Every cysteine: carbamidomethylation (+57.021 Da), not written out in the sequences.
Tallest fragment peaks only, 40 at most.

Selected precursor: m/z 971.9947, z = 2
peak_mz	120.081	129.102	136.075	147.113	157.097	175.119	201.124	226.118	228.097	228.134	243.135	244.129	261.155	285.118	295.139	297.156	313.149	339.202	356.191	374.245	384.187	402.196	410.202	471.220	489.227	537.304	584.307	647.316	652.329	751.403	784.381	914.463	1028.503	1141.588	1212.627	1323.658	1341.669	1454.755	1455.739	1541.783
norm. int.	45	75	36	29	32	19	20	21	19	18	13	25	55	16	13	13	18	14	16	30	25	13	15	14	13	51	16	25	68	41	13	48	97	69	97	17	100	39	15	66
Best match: GVSSASLEALNYVDYLNK [confident, 99%]
Formula: C86H135N21O30
Theoretical neutral mass: 1941.9684 Da
Neutral mass: 1941.975 Da
Annotation: 129.102 a2 | 136.075 immonium Y | 147.113 y1 | 157.097 b2 | 201.124 SL internal | 226.118 b3-H2O | 228.134 LN internal | 243.135 LE internal | 244.129 b3 | 261.155 y2 | 313.149 b4-H2O | 384.187 b5-H2O | 402.196 b5 | 471.220 b6-H2O | 489.227 b6 | 537.304 y4 | 584.307 b7-H2O | 652.329 y5 | 751.403 y6 | 784.381 b9-H2O | 914.463 y7 | 1028.503 y8 | 1141.588 y9 | 1212.627 y10 | 1323.658 y11-H2O | 1341.669 y11 | 1454.755 y12 | 1541.783 y13

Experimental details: Digestion of the proteins employed trypsin. For these spectra the fragmentation method was HCD.